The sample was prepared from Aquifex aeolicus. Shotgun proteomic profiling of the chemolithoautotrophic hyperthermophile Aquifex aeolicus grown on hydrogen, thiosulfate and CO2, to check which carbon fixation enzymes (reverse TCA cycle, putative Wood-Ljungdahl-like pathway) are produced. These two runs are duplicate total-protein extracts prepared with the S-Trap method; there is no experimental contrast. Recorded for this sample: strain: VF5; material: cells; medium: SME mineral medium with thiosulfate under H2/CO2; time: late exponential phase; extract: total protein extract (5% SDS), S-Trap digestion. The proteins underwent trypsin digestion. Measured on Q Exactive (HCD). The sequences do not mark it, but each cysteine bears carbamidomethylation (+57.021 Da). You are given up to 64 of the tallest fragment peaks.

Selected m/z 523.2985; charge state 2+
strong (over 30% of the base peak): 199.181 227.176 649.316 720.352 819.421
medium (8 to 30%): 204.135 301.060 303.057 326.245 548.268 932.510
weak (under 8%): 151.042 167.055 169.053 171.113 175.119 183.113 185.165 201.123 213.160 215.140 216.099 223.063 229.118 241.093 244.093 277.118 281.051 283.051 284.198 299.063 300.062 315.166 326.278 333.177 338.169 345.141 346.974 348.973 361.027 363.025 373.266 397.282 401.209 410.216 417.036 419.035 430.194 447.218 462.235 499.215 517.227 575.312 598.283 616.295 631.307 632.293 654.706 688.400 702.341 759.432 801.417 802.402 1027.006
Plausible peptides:
#1 LLVATTNEGK	0.99
Modified residues: none
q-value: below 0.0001
Marked peaks:
y2: 204.14
y3: 333.18
y4: 447.22
y5: 548.27
y6: 649.32
y7: 720.35
y8: 819.42
y8^2: 410.22
y9: 932.51
b2: 227.18
b3: 326.25
b4: 397.28
y3-H2O: 315.17
y4-NH3: 430.19
y6-H2O: 631.31
y6-NH3: 632.29
y7-H2O: 702.34
y8-H2O: 801.42
y8-NH3: 802.40
y8-H2O^2: 401.21
a2: 199.18
int VA: 171.11
int LV-CO: 185.17
int LV: 213.16
int TN: 216.10
int NE: 244.09
int LVA: 284.20
int TNE: 345.14